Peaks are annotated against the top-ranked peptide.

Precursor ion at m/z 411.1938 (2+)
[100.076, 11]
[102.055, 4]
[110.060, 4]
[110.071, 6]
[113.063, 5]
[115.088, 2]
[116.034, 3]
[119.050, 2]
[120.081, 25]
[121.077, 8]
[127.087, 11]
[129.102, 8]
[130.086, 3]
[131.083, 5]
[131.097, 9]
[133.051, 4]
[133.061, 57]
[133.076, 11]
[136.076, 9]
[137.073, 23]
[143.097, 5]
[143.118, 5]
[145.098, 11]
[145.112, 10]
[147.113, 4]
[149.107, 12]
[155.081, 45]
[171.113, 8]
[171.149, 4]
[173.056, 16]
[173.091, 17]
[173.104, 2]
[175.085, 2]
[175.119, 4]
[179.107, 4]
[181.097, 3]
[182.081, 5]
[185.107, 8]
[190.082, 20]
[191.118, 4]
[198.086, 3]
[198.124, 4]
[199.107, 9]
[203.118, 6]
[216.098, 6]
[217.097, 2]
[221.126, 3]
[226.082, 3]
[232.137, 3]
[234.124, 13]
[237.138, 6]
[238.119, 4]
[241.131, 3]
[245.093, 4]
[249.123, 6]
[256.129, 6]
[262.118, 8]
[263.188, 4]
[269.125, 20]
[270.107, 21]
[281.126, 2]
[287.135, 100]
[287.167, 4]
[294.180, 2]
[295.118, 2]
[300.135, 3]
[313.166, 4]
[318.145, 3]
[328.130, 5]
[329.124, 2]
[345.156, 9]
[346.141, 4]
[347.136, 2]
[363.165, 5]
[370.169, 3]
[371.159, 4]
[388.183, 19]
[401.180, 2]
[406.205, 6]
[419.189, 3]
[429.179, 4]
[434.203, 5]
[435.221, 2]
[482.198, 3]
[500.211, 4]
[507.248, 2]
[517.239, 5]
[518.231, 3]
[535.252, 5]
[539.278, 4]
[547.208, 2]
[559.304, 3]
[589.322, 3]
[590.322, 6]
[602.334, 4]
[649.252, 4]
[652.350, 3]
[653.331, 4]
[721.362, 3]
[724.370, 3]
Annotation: 287.135 b3, 133.061 y1, 155.081 b2-H2O, 120.081 imm. F, 270.107 b3-NH3, 269.125 b3-H2O, 190.082 y2, 388.183 y4, 173.091 b2, 173.056 y2-NH3, 234.124 int NF-CO, 145.098 a2, 345.156 int TNF-H2O, 199.107 int TP, 262.118 int NF, 171.113 int TP-CO, 216.098 int TN, 406.205 a4, 256.129 int TPG, 249.123 int FT, 535.252 b5, 363.165 int TNF, 517.239 b5-H2O, 434.203 b4, 371.159 y4-NH3, 238.119 int TPG-H2O, 198.086 int TN-H2O, 116.034 y1-NH3, 370.169 y4-H2O, 181.097 int TP-H2O
Best hit: ATNFTPGN (confident, 98%)
PTMs: none
Precursor error: +1.8 ppm
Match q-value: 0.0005
Specificity: one end was not made by the enzyme
Order not fixed by the main ion series: A1-T2

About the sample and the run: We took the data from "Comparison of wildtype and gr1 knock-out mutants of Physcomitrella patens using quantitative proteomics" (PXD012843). Material from Physcomitrium patens was analysed. Sample conditions: material: protonema; treatment: low light; mixed genotypes: wild type background (plastid roGFP2 sensor line) and gr1 knockout. Cleaved with trypsin. Run on Q Exactive, fragmented with HCD.